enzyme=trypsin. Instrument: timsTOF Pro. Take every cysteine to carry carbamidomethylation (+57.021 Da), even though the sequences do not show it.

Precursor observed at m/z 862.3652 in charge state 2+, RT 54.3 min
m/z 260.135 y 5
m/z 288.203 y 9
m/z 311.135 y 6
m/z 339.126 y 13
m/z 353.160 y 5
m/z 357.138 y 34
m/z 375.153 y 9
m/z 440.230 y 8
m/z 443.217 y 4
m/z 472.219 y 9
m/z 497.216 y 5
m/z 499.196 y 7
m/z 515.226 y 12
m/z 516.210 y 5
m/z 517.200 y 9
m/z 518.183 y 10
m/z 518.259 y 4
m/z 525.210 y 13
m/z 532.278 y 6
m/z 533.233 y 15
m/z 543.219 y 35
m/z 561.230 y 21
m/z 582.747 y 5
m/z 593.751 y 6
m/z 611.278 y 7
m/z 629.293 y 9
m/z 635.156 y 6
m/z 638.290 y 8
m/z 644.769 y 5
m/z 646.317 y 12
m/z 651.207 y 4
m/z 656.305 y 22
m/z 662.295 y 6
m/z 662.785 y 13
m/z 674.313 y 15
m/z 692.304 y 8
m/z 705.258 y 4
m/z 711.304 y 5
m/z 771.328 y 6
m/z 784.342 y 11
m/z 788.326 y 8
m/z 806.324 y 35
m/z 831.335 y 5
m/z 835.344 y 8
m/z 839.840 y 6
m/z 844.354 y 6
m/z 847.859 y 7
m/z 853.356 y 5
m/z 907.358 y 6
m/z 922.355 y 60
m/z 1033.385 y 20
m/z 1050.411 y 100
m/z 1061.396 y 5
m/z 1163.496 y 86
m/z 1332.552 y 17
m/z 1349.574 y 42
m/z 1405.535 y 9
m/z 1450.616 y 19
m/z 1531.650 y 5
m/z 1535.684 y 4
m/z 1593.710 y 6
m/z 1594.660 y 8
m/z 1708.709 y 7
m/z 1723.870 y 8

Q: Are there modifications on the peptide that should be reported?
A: Negative.

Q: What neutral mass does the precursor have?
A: By the relation M = (m/z − 1.00728) × 2, M is 1722.716 Da.

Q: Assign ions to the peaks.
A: y2 +IR (288.20), y4 +ED (532.28), y5 +C (692.30), y7 +DD (922.36), y8 +Q (1050.41), y9 +L (1163.50), y10 +W (1349.57), y11 +T (1450.62), b4 (375.15), b5 +W (561.23), b6 +L (674.31), y8-NH3 (1033.39), y8-NH3^2 (517.20), y10-NH3 (1332.55), b4-H2O (357.14), b5-H2O (543.22), b6-H2O (656.31), a5 (533.23), a6 (646.32), parent-H2O^2 (853.36)

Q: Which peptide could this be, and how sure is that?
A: GDTTWLQDDCEDIR [99%]